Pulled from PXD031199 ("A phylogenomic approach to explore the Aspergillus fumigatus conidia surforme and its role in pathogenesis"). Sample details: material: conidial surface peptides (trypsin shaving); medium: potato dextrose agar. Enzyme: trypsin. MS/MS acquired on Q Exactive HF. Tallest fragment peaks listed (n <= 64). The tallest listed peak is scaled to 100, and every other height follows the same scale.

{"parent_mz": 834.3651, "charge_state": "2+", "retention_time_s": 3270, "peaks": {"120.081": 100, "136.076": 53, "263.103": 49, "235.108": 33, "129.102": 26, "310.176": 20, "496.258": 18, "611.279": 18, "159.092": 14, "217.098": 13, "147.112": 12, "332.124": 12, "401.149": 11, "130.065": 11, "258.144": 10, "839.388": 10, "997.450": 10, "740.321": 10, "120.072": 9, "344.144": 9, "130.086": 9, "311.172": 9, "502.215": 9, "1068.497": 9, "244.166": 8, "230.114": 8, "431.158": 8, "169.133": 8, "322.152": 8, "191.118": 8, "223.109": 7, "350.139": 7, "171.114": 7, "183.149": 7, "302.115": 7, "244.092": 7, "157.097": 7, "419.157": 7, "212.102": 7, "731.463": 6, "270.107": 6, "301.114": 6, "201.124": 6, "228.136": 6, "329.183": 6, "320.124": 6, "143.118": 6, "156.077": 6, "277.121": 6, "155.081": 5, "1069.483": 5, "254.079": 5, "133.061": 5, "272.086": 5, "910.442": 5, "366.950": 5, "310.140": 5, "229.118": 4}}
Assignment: FDSSYASAVEDWYK
Certainty: 99%
Other contenders: nothing close
Elemental formula: C77H102N16O26; Theoretical neutral mass: 1666.7151 Da; Error: +0.3 ppm; Matched intensity: 71%; Cleavages seen: 11 of 13; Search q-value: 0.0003; Observed mass: 1666.716 Da; Specificity: one end was not made by the enzyme; Stretches of unproven order: F1-D2, S4-Y5
Peak labels: 120.081 imm F, 136.076 imm Y, 263.103 b2, 235.108 a2, 129.102 y1-H2O, 310.176 y2, 496.258 y3, 611.279 y4, 159.092 imm W, 147.112 y1, 332.124 b3-H2O, 258.144 internal SAV, 839.388 y6, 997.450 y8, 740.321 y5, 344.144 internal VED, 130.086 y1-NH3, 1068.497 y9, 230.114 internal ASA, 431.158 internal EDW, 350.139 b3, 171.114 internal AV, 302.115 internal DW, 419.157 b4-H2O, 212.102 internal ASA-H2O, 201.124 internal VE-CO, 329.183 internal ASAV, 143.118 internal AV-CO, 910.442 y7, 229.118 internal VE